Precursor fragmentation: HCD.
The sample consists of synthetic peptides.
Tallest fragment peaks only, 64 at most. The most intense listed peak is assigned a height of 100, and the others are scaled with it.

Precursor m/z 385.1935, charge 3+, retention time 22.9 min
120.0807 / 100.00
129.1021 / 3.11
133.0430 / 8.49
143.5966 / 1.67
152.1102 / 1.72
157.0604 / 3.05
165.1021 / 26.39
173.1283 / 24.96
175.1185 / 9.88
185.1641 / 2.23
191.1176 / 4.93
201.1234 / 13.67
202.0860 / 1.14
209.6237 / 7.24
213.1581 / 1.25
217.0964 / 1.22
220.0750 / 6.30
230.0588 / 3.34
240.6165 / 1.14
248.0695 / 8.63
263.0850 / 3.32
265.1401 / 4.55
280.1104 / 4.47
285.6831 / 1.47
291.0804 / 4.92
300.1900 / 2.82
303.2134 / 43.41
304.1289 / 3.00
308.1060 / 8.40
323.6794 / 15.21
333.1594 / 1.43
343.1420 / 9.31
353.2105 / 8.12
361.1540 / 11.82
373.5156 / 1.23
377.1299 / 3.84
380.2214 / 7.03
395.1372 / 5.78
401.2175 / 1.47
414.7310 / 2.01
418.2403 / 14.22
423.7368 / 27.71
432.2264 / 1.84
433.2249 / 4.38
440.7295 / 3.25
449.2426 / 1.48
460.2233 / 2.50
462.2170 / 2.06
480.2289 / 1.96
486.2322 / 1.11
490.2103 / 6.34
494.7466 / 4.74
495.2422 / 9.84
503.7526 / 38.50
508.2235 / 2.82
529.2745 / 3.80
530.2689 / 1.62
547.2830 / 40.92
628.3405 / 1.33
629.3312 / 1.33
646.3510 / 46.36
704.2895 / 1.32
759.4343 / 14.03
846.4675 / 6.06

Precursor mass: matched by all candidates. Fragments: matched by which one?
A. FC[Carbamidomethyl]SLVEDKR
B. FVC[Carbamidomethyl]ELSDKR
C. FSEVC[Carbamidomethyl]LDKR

Chosen: A (FC[Carbamidomethyl]SLVEDKR). Number of matched b and y ions: 16 for A, 6 for B and 6 for C.

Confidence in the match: firm
Assigned peaks:
imm F: 120.0807
y5: 646.3510
y2: 303.2134
y4: 547.2830
y8(2+): 503.7526
y7(2+): 423.7368
SL-CO internal: 173.1283
y5(2+): 323.6794
y3: 418.2403
y6: 759.4343
SL internal: 201.1234
C[Carbamidomethyl]SL internal: 361.1540
y1: 175.1185
y8-NH3(2+): 495.2422
C[Carbamidomethyl]SL-H2O internal: 343.1420
C[Carbamidomethyl]S internal: 248.0695
imm C(cam): 133.0430
b2: 308.1060
y3(2+): 209.6237
y6(2+): 380.2214
b4-H2O: 490.2103
C[Carbamidomethyl]S-CO internal: 220.0750
y7: 846.4675
b3: 395.1372
y8-H2O(2+): 494.7466
y4-H2O(2+): 265.1401
a2: 280.1104
b3-H2O: 377.1299
y4-H2O: 529.2745
C[Carbamidomethyl]S-H2O internal: 230.0588
b4: 508.2235
SLV internal: 300.1900
C[Carbamidomethyl]SLV internal: 460.2233
LV-CO internal: 185.1641
y7-H2O(2+): 414.7310
a4: 480.2289
y2(2+): 152.1102
y2-NH3(2+): 143.5966
y3-NH3: 401.2175
y5-H2O: 628.3405
LV internal: 213.1581